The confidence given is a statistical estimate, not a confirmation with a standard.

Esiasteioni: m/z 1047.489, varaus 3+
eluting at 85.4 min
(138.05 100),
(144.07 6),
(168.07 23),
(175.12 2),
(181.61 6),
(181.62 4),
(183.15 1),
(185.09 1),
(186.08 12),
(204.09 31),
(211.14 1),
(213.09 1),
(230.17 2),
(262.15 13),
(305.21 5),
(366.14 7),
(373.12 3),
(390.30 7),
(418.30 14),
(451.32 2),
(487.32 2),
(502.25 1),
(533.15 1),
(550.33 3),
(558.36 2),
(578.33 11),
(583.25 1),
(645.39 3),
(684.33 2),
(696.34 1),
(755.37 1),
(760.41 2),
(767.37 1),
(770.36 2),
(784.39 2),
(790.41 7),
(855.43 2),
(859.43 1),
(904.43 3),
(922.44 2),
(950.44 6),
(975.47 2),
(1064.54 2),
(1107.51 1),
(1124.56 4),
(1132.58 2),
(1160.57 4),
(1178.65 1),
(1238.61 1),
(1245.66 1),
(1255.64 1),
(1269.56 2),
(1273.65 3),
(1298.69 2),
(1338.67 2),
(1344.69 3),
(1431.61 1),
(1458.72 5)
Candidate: not identified
Precursor neutral mass: 3139.445 Da

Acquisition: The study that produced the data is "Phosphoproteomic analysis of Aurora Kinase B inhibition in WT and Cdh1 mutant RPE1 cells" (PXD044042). The biological material was derived from Homo sapiens. The study asks how inhibition of Aurora kinase B with barasertib changes protein phosphorylation in wild-type and Cdh1 mutant RPE1 cells. Conditions were multiplexed with TMT16 labelling, and phosphopeptides were enriched and analysed; both runs hold the pooled labelled mix. Recorded for this sample: strain: RPE1; material: cells; tmt mix: wild type and Cdh1 mutant, barasertib and untreated. Enzymatic digestion was performed using trypsin. MS/MS on Orbitrap Eclipse, fragmentation by HCD.